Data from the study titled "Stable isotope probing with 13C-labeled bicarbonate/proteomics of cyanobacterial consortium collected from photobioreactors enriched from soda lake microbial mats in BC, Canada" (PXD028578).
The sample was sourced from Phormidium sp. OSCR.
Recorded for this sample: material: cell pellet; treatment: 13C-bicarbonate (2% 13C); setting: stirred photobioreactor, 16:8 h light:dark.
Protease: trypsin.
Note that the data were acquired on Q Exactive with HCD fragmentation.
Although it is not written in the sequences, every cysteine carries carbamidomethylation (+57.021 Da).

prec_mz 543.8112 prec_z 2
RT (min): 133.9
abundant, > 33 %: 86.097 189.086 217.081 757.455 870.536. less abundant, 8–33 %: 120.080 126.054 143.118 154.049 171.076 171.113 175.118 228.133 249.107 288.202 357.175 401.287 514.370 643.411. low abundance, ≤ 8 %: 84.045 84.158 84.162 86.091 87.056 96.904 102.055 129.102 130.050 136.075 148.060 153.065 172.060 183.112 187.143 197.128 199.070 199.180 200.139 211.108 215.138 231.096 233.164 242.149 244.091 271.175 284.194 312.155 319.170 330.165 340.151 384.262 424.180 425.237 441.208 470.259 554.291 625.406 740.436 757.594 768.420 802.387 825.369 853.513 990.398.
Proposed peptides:
1. SEINEILLR 99%
Mods: none
Chemical formula: C47H83N13O16
Precursor mass error: -0.2 ppm
Intensity explained: 77%
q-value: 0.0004
Source protein: Paraslipin (NIES30_17270, A0A1U7J2Y4)
Observed mass: 1085.608 Da
Order not fixed by the main ion series: S1-E2
Matched peaks: immonium L/I (86.097) | b2 (217.081) | y6 (757.455) | a2 (189.086) | y7 (870.536) | y4 (514.370) | y5 (643.411) | y1 (175.118) | y3 (401.287) | y2 (288.202) | int IN (228.133) | int EIN (357.175) | int NE (244.091) | immonium E (102.055) | b3 (330.165) | immonium E-H2O (84.045) | b3-H2O (312.155) | y5-H2O (625.406) | int IN-CO (200.139) | y2-NH3 (271.175) | y7-NH3 (853.513) | int INEI (470.259) | immonium N (87.056) | y3-NH3 (384.262) | b2-H2O (199.070)